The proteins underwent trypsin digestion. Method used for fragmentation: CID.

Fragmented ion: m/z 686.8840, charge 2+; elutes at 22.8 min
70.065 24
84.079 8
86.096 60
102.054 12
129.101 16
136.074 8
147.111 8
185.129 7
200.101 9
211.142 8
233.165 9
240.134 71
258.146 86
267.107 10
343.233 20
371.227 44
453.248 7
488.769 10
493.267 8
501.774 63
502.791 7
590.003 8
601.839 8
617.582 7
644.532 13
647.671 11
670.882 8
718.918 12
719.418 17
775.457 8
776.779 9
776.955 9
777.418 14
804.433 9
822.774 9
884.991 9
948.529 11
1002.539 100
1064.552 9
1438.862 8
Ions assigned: 804.433 -> y7, 453.248 -> y8 2+ +T, 1002.539 -> y9 +P, 501.774 -> y9 2+, 258.146 -> b3 +GSL, 371.227 -> b4 +I, 493.267 -> y9-NH3 2+, 240.134 -> b3-H2O, 343.233 -> a4, 211.142 -> int IP, 70.065 -> Imm-P, 86.096 -> Imm-L/I
Leading candidate: GSLIPTMAVSQLR - uncertain, 60%
Precursor neutral mass: 1371.753 Da